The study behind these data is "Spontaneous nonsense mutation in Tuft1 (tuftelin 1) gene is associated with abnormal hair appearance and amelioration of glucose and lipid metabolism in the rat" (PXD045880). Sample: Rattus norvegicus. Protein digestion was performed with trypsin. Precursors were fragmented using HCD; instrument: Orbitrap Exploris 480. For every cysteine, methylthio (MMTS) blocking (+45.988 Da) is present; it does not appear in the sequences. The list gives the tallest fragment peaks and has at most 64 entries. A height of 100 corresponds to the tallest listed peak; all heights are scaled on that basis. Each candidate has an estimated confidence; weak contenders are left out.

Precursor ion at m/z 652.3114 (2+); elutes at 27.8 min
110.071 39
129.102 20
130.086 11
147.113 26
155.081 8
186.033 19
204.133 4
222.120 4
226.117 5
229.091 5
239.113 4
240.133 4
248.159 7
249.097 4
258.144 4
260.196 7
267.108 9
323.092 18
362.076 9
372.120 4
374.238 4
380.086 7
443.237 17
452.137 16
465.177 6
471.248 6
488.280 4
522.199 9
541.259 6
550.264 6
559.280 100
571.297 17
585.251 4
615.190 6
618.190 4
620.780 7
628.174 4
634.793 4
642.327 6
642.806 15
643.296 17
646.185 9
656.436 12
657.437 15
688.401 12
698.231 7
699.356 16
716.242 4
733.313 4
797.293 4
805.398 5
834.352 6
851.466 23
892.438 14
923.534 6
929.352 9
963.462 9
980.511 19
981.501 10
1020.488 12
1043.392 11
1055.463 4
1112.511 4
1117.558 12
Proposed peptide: ADPGASTANIGSDK
ID confidence: 90%
Modified residues: none
Explained intensity: 35%
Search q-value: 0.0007
Protein match: Coiled-coil domain-containing protein 43 (Ccdc43, Q5BK07)
Organism: Rattus norvegicus
Neutral mass: 1302.608 Da
Fragment matches: 129.10 = y1-18, 130.09 = y1-17, 147.11 = y1, 226.12 = int. PGA, 240.13 = int. IGS-18, 258.14 = int. IGS, 550.26 = y12-18^2, 559.28 = y12^2, 643.30 = p-18^2, 805.40 = y8, 892.44 = y9, 963.46 = y10, 1020.49 = y11, 1117.56 = y12